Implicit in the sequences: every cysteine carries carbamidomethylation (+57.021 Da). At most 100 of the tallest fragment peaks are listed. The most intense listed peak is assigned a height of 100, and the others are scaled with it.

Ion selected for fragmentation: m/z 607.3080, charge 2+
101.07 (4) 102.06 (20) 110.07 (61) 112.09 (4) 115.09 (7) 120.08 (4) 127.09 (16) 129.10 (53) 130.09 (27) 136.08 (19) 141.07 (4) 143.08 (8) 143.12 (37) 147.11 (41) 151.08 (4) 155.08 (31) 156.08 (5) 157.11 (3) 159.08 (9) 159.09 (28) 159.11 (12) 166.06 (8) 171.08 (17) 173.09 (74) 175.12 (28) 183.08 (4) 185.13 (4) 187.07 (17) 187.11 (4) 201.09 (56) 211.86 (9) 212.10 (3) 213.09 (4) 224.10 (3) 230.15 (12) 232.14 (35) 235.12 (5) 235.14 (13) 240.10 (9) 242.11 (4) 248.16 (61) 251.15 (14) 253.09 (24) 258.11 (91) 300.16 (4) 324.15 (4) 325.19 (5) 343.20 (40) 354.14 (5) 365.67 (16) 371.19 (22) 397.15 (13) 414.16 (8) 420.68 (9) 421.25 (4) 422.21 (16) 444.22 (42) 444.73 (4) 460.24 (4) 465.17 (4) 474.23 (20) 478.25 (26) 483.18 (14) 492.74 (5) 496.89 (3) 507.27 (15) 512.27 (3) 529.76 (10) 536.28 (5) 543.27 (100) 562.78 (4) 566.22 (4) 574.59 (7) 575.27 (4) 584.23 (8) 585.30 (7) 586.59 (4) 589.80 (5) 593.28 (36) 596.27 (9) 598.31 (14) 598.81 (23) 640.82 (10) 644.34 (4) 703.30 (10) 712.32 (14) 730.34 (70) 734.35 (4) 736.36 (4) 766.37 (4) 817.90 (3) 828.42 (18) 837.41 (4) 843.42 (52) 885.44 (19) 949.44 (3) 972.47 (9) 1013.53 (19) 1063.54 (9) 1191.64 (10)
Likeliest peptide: AEGIIHDTETK - confident, 99%
Modified residues: none
Calculated monoisotopic mass: 1212.5986 Da
Bond coverage: 9 of 10
From protein: Stress-70 protein, mitochondrial (HSPA9, P38646)
Organism: Homo sapiens
Termini: one end was not made by the enzyme
Peak annotations:
147.11,y1
248.16,y2
478.25,y4
593.28,y5
730.34,y6
365.67,y6++
843.42,y7
422.21,y7++
1013.53,y9
507.27,y9++
201.09,b2
258.11,b3
371.19,b4
736.36,b7
837.41,b8
129.10,y1-H2O
130.09,y1-NH3
230.15,y2-H2O
460.24,y4-H2O
575.27,y5-H2O
712.32,y6-H2O
562.78,y10-H2O++
183.08,b2-H2O
240.10,b3-H2O
173.09,a2
343.20,a4
159.08,int EG-CO
187.07,int EG
251.15,int IH
253.09,int HD
300.16,int EGI
354.14,int HDT
421.25,int GIIH
483.18,int HDTE
102.06,imm E
110.07,imm H

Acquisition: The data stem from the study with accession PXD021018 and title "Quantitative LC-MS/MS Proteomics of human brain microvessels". Organism of origin: Homo sapiens. Experimental condition: material: brain microvessels; extract: tryptic peptides (FASP). Enzymatic digestion was performed using trypsin. Recorded with HCD fragmentation (instrument: Q Exactive HF).